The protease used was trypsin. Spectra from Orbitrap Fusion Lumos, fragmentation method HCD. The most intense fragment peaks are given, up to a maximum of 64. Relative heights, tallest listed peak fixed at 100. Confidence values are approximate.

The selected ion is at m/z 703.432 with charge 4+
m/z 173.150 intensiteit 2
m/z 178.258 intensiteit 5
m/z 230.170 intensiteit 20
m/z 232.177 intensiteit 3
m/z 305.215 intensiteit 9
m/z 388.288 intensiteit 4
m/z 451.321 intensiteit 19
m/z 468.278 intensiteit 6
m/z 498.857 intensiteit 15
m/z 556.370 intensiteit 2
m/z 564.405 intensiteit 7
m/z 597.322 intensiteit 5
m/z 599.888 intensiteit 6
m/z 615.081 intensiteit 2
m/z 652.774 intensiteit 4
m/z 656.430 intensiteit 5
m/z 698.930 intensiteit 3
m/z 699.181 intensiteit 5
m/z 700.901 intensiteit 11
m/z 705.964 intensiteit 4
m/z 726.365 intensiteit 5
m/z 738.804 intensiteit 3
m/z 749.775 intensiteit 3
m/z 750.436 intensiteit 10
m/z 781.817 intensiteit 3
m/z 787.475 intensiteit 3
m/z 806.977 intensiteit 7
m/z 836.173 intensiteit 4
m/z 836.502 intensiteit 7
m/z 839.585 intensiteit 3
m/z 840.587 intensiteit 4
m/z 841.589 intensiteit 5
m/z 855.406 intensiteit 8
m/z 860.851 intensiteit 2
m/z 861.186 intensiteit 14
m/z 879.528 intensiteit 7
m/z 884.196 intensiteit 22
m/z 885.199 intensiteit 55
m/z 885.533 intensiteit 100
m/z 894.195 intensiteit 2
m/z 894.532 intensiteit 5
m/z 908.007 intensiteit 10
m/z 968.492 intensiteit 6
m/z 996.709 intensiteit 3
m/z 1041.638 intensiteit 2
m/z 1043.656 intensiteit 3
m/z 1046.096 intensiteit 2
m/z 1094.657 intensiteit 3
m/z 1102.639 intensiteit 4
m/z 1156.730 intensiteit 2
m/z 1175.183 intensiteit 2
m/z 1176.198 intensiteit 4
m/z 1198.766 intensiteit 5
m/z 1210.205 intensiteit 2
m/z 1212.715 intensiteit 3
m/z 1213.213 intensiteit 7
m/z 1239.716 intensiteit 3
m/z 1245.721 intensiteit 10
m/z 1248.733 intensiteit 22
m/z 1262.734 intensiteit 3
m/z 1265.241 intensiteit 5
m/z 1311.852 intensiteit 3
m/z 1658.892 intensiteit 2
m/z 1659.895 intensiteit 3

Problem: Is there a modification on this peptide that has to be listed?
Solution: The answer is yes: a TMTpro tag on the N-terminus, a TMTpro tag on K6, a TMTpro tag on K11 and a TMTpro tag on K13.

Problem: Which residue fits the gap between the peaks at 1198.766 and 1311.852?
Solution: It works out to 113.086, which fits leucine or isoleucine (L/I) (residue mass 113.084).

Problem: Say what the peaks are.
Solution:
451.321,y1
564.405,y2
996.709,y3
498.857,y3^2+
556.370,y4^2+
1198.766,y5
599.888,y5^2+
1311.852,y6
656.430,y6^2+
705.964,y7^2+
615.081,y8^3+
652.774,y9^3+
738.804,y11^3+
781.817,y12^3+
468.278,b1
597.322,b2
726.365,b3
855.406,b4
968.492,b5
700.901,b6^2+
750.436,b7^2+
806.977,b8^2+
908.007,b10^2+
749.775,b11^3+
787.475,b12^3+
698.930,p-18^4+
699.181,p-17^4+
305.215,tag ion

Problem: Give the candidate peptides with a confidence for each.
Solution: [TMTpro]-YEEEIK[TMTpro]VLSDK[TMTpro]LK[TMTpro]
P(correct): 99%

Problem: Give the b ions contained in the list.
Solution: b1, b2, b3, b4, b5, b6, b7, b8, b10, b11 and b12.

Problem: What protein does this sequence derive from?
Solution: Tropomyosin alpha-1 chain (Tpm1, P58771), residues 221 to 233.

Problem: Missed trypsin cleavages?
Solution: After K6 and K11; 2 in total.